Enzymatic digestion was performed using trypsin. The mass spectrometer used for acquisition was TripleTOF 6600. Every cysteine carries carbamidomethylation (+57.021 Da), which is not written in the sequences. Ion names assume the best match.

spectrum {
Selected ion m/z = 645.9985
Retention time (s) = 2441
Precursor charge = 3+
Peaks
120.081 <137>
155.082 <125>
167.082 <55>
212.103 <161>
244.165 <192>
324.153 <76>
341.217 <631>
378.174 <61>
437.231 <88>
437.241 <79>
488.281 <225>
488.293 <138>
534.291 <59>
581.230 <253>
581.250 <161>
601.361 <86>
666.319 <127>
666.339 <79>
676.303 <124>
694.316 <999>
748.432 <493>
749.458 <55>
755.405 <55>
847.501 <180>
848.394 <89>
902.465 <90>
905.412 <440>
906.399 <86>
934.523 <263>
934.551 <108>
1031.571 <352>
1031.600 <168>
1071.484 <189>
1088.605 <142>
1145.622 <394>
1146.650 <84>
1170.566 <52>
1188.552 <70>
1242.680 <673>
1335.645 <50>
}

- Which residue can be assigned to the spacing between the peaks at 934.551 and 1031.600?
  The gap is 97.049, which matches proline (P), residue mass 97.053.

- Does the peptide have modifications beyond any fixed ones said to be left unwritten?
  No modification to report.

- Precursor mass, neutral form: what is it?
  1934.974 Da, obtained as 3 × (m/z − 1.00728).

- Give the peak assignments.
  120.081,immonium F
155.082,internal-PG
212.103,internal-PGG
244.165,y_2
324.153,internal-PPE
341.217,y_3
488.281,y_4
534.291,internal-PPPEL
581.230,b_5
601.361,y_5
666.319,a_6
676.303,b_6-H2O
694.316,b_6
748.432,y_6
847.501,y_7
848.394,b_8
905.412,b_9
934.551,y_8
1031.600,y_9
1071.484,b_11-H2O
1088.605,y_10
1145.622,y_11
1170.566,b_12-H2O
1188.552,b_12
1242.680,y_12
1335.645,b_13

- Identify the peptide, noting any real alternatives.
  CPPPELPGGPSVFIFPPK
Probability correct: 0.99

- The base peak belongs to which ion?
  Ion b_6 is the peak at m/z 694.316: the first 6 residues (CPPPEL), charge 1+.

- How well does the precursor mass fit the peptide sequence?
  The m/z should be 646.0061 in theory, so the error is -11.7 ppm.

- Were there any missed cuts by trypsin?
  None.

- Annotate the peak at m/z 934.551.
  The peak at m/z 934.551 is y_8: the last 8 residues (SVFIFPPK), charge 1+.